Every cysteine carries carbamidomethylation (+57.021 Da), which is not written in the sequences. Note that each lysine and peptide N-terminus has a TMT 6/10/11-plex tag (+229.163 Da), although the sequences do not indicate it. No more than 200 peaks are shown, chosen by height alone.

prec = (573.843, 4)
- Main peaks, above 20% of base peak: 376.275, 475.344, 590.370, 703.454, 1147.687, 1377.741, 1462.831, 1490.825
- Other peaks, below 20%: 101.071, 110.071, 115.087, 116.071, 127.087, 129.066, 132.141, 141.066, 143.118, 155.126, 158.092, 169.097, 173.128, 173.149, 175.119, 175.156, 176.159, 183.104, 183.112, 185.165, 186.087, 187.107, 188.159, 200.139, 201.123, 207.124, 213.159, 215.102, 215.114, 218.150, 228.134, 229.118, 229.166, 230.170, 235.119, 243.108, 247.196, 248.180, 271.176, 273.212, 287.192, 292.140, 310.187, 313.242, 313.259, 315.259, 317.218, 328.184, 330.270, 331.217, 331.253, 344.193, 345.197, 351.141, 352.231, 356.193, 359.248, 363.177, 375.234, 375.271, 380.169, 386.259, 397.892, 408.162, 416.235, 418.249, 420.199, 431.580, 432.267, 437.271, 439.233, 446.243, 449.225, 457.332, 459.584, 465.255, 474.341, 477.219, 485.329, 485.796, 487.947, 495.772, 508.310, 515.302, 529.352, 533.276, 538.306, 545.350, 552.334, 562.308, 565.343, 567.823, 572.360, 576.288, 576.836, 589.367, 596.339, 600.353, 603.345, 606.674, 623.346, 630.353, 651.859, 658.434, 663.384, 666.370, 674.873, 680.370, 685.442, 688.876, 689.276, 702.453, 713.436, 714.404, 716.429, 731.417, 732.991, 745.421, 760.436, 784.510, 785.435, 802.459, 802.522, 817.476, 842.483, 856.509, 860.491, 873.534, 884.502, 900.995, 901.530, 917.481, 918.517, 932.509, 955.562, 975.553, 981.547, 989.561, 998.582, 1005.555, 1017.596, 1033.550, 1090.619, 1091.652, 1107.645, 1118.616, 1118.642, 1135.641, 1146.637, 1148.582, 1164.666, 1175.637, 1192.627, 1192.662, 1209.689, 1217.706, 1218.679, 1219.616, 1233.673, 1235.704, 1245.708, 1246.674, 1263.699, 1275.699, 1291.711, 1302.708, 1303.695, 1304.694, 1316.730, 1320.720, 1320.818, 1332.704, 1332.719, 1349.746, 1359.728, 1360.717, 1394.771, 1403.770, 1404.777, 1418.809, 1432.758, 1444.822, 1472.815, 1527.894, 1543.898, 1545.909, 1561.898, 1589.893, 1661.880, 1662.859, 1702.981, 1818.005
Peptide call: DTSLRVPHGAGGIVLDVK - 0.99
Mods: only the fixed ones
Share of listed intensity explained: 85%
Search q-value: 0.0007
From protein: DNA-directed RNA polymerase subunit beta (rpoB, Q932F8)
Order taken from the database: L4-R5
Peak annotations: y1+ at 376.275, y2+ at 475.344, y3+ at 590.370, y4+ at 703.454, y4++ at 352.231, y5+ at 802.522, b1+ at 345.197, b2+ at 446.243, b3+ at 533.276, b5+ at 802.459, b6+ at 901.530, b7+ at 998.582, b8+ at 1135.641, b9+ at 1192.662, b10+ at 1263.699, b11+ at 1320.720, b12+ at 1377.741, b13+ at 1490.825, b14+ at 1589.893, b15+ at 1702.981, b16+ at 1818.005, b16+++ at 606.674, y1-NH3+ at 359.248, y2-H2O+ at 457.332, y3-H2O+ at 572.360, y4-H2O+ at 685.442, y5-H2O+ at 784.510, b5-NH3+ at 785.435, b6-NH3+ at 884.502, b7-NH3+ at 981.547, b8-NH3+ at 1118.616, b9-NH3+ at 1175.637, b10-NH3+ at 1246.674, b10-H2O++ at 623.346, b11-H2O+ at 1302.708, b11-NH3+ at 1303.695, b11-H2O++ at 651.859, b12-H2O+ at 1359.728, b12-NH3+ at 1360.717, b12-H2O++ at 680.370, b13-H2O+ at 1472.815, b16-NH3++ at 900.995, a2+ at 418.249, a6+ at 873.534, a8+ at 1107.645, a9+ at 1164.666, a10+ at 1235.704, a12+ at 1349.746, a13+ at 1462.831, a14+ at 1561.898, internal-GA-CO at 101.071, internal-GA at 129.066, internal-SL-CO at 173.128, internal-SL-H2O at 183.112, internal-IV-CO at 185.165, internal-GAG at 186.087, internal-DV-CO at 187.107, internal-SL at 201.123, internal-PH-CO at 207.124, internal-IV at 213.159, internal-DV at 215.102, internal-GGI at 228.134, internal-LD at 229.118, internal-PH at 235.119, internal-GAGG at 243.108, internal-PHG at 292.140, internal-VLD at 328.184, internal-PHGA at 363.177, internal-PHGAG at 420.199, internal-PHGAGG at 477.219, immonium H at 110.071, intact tag at 230.170, b11-NH3+ iso1 at 1304.694

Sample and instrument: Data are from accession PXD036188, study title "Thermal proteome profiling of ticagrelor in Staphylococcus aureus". The origin of the sample is Staphylococcus aureus. Conditions of this sample: tmt mix: ticagrelor doses and temperatures (2D thermal proteome profiling). The peptides come from proteins digested with trypsin. Measurements were performed with Q Exactive as the instrument.